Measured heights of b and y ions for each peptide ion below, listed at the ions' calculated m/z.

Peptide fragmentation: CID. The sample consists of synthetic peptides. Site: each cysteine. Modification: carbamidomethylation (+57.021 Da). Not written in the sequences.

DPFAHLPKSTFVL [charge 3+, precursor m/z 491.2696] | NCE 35
* 670.854	100 = b12^2+
* 630.361	1 = y11^2+
* 621.319	12 = b11^2+

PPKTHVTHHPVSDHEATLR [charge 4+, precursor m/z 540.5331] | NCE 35
* 1124.569	4 = y10
* 1035.548	1 = b9
* 928.448	10 = y8
* 918.959	4 = y16^2+
* 898.489	10 = b8
* 868.435	1 = y15^2+
* 850.419	4 = b15^2+
* 841.416	3 = y7
* 799.905	4 = y14^2+
* 785.897	14 = b14^2+
* 761.430	6 = b7
* 750.371	13 = y13^2+
* 726.389	8 = y6
* 717.368	48 = b13^2+
* 699.847	7 = y12^2+
* 688.024	100 = y18^3+
* 662.338	6 = b18^3+
* 660.383	8 = b6
* 659.854	10 = b12^2+
* 655.673	15 = y17^3+
* 631.318	11 = y11^2+
* 624.643	3 = b17^3+
* 616.338	6 = b11^2+
* 612.975	21 = y16^3+
* 590.961	14 = b16^3+
* 589.330	35 = y5
* 579.292	7 = y15^3+
* 566.804	25 = b10^2+
* 562.788	70 = y10^2+
* 561.314	15 = b5
* 533.606	3 = y14^3+
* 524.267	25 = b14^3+
* 518.278	68 = b9^2+
* 514.262	17 = y9^2+
* 500.583	10 = y13^3+
* 478.581	11 = b13^3+
* 466.901	15 = y12^3+
* 464.728	10 = y8^2+
* 460.288	46 = y4
* 449.748	11 = b8^2+
* 440.239	6 = b12^3+
* 424.255	1 = b4
* 421.212	34 = y7^2+
* 411.228	3 = b11^3+
* 389.251	11 = y3
* 381.219	6 = b7^2+
* 375.528	4 = y10^3+
* 363.698	21 = y6^2+
* 345.854	3 = b9^3+
* 330.695	7 = b6^2+
* 323.208	4 = b3
* 288.203	3 = y2
* 212.631	1 = b4^2+
* 195.113	1 = b2
* 175.119	11 = y1

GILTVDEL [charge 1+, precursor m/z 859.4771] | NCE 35
* 802.456	3 = y7
* 728.383	100 = b7
* 689.372	47 = y6
* 599.340	38 = b6
* 576.288	47 = y5
* 484.313	31 = b5
* 475.240	12 = y4
* 385.245	12 = b4
* 376.171	5 = y3
* 284.197	3 = b3

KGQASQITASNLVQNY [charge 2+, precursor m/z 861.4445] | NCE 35
* 1593.787	3 = y15
* 1426.765	18 = b14
* 1408.707	2 = y13
* 1337.670	5 = y12
* 1298.706	81 = b13
* 1250.638	4 = y11
* 1199.638	44 = b12
* 1122.579	10 = y10
* 1086.554	12 = b11
* 1009.495	26 = y9
* 972.511	10 = b10
* 908.447	13 = y8
* 885.479	33 = b9
* 837.410	30 = y7
* 814.442	30 = b8
* 770.908	100 = b15^2+
* 750.378	9 = y6
* 713.394	52 = b7
* 649.857	14 = b13^2+
* 636.335	10 = y5
* 600.310	23 = b6
* 523.251	10 = y4
* 472.251	4 = b5
* 424.183	16 = y3
* 407.725	5 = b8^2+
* 385.219	2 = b4
* 314.182	1 = b3
* 296.124	4 = y2